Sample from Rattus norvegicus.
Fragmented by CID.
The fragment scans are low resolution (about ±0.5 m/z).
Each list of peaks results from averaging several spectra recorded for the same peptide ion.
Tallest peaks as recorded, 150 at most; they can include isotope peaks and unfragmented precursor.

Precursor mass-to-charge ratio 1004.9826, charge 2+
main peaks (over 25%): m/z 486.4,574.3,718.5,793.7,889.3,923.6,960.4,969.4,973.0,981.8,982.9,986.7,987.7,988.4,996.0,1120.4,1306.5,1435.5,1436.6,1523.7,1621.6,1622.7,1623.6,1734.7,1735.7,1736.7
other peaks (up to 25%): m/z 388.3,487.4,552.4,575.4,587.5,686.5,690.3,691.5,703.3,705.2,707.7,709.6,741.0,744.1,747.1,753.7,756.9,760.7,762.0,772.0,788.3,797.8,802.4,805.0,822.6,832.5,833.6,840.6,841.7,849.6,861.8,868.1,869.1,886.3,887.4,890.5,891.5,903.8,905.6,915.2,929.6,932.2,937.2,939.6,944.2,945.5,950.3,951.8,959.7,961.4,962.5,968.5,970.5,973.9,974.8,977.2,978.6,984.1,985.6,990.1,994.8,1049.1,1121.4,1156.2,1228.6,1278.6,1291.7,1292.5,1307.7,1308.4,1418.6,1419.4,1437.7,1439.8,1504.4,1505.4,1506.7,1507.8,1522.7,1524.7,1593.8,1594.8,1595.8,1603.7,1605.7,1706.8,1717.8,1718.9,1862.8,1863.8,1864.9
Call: SRLETMNQC[+57.0215]WESVLQK
Confidence: 0.99
Next best: n/a
Modifications: carbamidomethylation on C9
Formula: C84H137N25O28S2
Calculated monoisotopic mass: 2007.9506 Da
Backbone bonds with an ion: 9 of 15
From protein: Microtubule-actin cross-linking factor 1 (Macf1, D3ZHV2)
Location: 4346-4361
Organism: Rattus norvegicus
Order not shown by the fragments: S1-E4, T5-Q8
Peaks accounted for: 1435.5: b11, 1734.7: b14, 1621.6: b13, 1735.7: b14 13C, 1436.6: b11 13C, 1622.7: b13 13C, 960.4: b8, 574.3: y5, 1306.5: b10, 486.4: b4, 889.3: y7, 1523.7: y12, 1120.4: b9, 996.0: precursor-H2O(2+), 961.4: b8 13C, 388.3: y3, 1862.8: b15, 1863.8: b15 13C, 703.3: y6, 1522.7: b12, 1307.7: b10 13C, 1121.4: b9 13C, 1717.8: b14-NH3, 1524.7: y12 13C, 575.4: y5 13C, 1718.9: b14-NH3 13C, 690.3: a6, 1418.6: b11-NH3, 1603.7: b13-H2O, 1419.4: b11-NH3 13C, 1506.7: y12-NH3